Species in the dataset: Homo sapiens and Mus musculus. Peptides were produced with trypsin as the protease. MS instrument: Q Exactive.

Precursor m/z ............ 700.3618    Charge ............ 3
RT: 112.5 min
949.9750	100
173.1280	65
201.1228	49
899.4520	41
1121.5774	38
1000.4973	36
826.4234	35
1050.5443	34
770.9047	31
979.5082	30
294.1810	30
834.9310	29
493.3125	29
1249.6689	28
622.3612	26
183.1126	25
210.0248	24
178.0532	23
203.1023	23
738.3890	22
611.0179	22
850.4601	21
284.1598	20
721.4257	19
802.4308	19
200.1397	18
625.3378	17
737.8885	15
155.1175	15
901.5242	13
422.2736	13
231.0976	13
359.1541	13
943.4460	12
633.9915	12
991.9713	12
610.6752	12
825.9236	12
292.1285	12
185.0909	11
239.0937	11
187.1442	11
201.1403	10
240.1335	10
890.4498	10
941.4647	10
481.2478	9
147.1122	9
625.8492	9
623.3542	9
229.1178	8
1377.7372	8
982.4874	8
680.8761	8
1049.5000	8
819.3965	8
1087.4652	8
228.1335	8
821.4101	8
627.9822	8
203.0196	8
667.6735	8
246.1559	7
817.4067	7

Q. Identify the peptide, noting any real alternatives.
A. VTTEQYQKAAEEVEAKFK (firm)

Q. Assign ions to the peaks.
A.
- y1, 147.1122
- a2, 173.1280
- b2-H2O, 183.1126
- int TT-H2O, 185.0909
- int KA, 200.1397
- b2, 201.1228
- int TT, 203.1023
- int EV, 229.1178
- int TE, 231.0976
- b3-H2O, 284.1598
- int QY, 292.1285
- y2, 294.1810
- int TEQ, 359.1541
- y3, 422.2736
- y8-H2O++, 481.2478
- y4, 493.3125
- y5, 622.3612
- y11++, 625.3378
- y6, 721.4257
- y13++, 770.9047
- y14-H2O++, 825.9236
- y14-NH3++, 826.4234
- y14++, 834.9310
- y7, 850.4601
- y15-H2O++, 890.4498
- y15++, 899.4520
- y16-NH3++, 941.4647
- y16++, 949.9750
- y8, 979.5082
- y17++, 1000.4973
- y9, 1050.5443
- y10, 1121.5774
- y11, 1249.6689
- y12, 1377.7372

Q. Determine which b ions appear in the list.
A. b2.

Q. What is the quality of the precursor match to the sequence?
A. Computed m/z 700.3600, giving +2.5 ppm error.